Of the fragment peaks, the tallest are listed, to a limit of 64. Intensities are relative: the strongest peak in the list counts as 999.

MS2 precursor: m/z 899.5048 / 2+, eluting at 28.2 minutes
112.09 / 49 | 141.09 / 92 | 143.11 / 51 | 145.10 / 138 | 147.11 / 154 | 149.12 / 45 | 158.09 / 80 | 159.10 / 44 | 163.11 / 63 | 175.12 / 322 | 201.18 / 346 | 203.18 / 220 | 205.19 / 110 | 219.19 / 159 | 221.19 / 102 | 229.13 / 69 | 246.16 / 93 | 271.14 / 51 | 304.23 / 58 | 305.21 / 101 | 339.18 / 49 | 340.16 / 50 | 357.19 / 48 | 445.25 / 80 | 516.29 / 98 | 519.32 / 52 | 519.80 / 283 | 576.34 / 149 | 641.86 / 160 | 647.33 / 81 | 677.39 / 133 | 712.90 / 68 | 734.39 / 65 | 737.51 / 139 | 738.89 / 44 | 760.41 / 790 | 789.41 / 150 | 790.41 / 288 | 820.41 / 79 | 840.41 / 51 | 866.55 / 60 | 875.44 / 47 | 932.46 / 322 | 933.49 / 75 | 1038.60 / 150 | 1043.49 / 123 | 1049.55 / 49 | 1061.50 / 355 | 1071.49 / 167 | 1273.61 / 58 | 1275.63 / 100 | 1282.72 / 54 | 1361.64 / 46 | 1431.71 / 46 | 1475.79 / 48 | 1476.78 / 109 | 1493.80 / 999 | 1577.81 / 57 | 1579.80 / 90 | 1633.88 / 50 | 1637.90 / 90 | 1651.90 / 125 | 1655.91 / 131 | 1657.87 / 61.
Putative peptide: (itraq8)-K(itraq8)EGDLMAAQAR (prob. 0.99)
Chemical formula: C62[13C]14H132N22[15N]2O23S | Monoisotopic mass: 1797.0028 Da | Bond coverage: 10 of 10 | Neutral mass: 1796.995 Da
Interpreted peaks:
ion	m/z
y7	760.41
y10	1061.50
y1	175.12
y9	932.46
b6²⁺	641.86
b4	1038.60
b5²⁺	576.34
b1	737.51
b7²⁺	677.39
y10-H2O	1043.49
y5	516.29
y2	246.16
y6	647.33
y1-NH3	158.09
y4	445.25
y2-NH3	229.13
b8²⁺	712.90
b2	866.55
b6	1282.72
internal AAQ	271.14
Imm-R-NH3	112.09
y3-NH3	357.19
y8	875.44

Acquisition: Sample source (organism): Capra hircus. Conditions of this sample: strain: Anhui white goat; material: ovary; itraq mix: prepubertal and pubertal ovaries. Digestion enzyme: trypsin. The spectra were recorded on Q Exactive HF.